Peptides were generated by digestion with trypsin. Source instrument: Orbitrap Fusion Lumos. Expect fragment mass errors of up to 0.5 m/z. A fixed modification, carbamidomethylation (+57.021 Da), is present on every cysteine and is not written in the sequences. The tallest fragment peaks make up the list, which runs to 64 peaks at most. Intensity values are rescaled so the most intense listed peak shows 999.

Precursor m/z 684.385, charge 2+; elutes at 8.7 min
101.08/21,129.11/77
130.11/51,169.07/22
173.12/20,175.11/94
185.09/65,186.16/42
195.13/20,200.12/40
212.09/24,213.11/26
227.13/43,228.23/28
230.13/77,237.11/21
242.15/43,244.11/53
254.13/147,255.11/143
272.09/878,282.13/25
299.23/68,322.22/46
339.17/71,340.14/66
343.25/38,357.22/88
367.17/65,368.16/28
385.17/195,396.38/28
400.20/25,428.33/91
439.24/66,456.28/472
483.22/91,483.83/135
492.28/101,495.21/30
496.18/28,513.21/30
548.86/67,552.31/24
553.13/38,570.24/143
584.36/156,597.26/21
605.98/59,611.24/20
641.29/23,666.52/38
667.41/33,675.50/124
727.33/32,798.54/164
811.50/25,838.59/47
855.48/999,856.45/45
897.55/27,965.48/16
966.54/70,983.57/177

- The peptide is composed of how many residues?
  Residues: 12.

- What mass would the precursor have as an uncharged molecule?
  By the relation M = (m/z − 1.00728) × 2, M is 1366.755 Da.

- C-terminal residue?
  Lysine, written K.

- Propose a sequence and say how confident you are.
  MPRQPSASRLPK (85%); alternatively NEALGVGDVKLPR (10%)

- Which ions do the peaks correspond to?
    855.48 y8
  385.17 b3
  983.57 y9
  570.24 y10^2
  675.50 prec-H2O^2
  492.28 y9^2
  483.22 y9-H2O^2
  428.33 y8^2 or b8^2
  357.22 y3 or a3
  129.11 y1-H2O
  339.17 y3-H2O
  966.54 y9-NH3
  367.17 b3-H2O
  244.11 y2
  856.45 y8+i
  227.13 y2-NH3
  495.21 b4-H2O
  513.21 b4
  965.48 y9-H2O

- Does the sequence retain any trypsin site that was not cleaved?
  Count: 2. Location: after R3 and R9.

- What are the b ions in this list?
  b3 and b4.

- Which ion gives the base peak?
  m/z 855.48 is assigned as y8, that is, the last 8 residues (PSASRLPK), charge 1+.